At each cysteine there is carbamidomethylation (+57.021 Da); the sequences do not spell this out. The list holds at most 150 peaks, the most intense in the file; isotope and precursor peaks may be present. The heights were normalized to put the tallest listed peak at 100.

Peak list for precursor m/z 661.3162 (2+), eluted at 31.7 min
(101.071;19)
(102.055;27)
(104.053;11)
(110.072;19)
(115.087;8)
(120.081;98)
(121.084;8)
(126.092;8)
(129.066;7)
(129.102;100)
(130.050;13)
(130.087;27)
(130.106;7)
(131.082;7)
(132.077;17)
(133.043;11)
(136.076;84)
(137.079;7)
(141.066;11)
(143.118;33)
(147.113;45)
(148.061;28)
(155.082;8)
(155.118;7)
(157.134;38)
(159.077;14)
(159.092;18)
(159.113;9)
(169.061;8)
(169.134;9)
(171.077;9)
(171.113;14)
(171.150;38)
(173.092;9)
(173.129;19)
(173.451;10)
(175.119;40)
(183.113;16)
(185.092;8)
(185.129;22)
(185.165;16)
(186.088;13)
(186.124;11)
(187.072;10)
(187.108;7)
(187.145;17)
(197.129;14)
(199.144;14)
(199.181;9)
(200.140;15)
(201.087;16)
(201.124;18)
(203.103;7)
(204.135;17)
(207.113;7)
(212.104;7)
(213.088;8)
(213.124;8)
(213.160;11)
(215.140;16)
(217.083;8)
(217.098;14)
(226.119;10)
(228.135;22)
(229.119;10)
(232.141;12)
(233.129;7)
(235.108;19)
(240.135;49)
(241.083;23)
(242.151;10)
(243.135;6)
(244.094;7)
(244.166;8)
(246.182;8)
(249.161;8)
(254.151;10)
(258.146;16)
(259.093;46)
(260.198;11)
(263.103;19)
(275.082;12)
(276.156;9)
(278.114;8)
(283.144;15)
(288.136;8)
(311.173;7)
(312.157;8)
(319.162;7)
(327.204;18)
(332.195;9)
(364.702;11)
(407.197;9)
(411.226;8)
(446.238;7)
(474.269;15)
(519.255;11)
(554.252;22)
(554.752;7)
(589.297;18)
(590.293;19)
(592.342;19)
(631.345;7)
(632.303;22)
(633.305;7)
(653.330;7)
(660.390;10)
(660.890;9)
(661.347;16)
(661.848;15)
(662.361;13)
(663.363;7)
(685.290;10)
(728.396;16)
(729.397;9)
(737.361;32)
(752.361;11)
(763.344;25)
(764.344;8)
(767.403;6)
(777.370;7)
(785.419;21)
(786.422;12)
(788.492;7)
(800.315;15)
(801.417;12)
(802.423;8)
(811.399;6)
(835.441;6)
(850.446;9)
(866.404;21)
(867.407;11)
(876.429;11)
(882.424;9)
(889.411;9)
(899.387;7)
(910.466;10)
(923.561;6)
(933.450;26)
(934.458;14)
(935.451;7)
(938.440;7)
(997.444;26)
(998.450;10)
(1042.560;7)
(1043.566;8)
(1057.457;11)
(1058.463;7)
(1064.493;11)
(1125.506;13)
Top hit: GTVMGLMGENGAGK (confident)
Mods: none
Molecular formula: C53H92N16O19S2
Calculated monoisotopic mass: 1320.6166 Da
Precursor error: +0.9 ppm
Explained intensity: 22%
Cleavages seen: 10 of 13
Interpreted peaks:
147.113 y1 +K
204.135 y2 +G
332.195 y4 +GA
446.238 y5 +N
632.303 y7 +GE
763.344 y8 +M
876.429 y9 +L
933.450 y10 +G
1064.493 y11 +M
159.077 b2 +GT
258.146 b3 +V
129.102 y1-H2O
130.087 y1-NH3
186.124 y2-H2O
187.108 y2-NH3
141.066 b2-H2O
240.135 b3-H2O
131.082 a2
102.055 Imm-E
104.053 Imm-M
130.106 y1-H2O isotope
633.305 y7 isotope
764.344 y8 isotope
934.458 y10 isotope
Further peaks fit a co-eluting peptide: EKPQQAEVIAVGPGGVVDGK/3 at m/z 660.02, with y3 319.162, y7 631.345, y8 728.396, y9 785.419, b7 811.399, b8 910.466

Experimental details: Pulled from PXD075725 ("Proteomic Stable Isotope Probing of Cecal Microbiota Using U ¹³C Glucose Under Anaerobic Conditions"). The sample: organism: mouse cecal microbiota; treatment: 100% U-13C glucose labelling; medium: deoxygenated M9 medium with 0.3 g/L sodium thioglycolate; setting: anaerobic incubation. Cleaved with trypsin. Spectra were acquired by HCD fragmentation; the instrument was Orbitrap Fusion Lumos.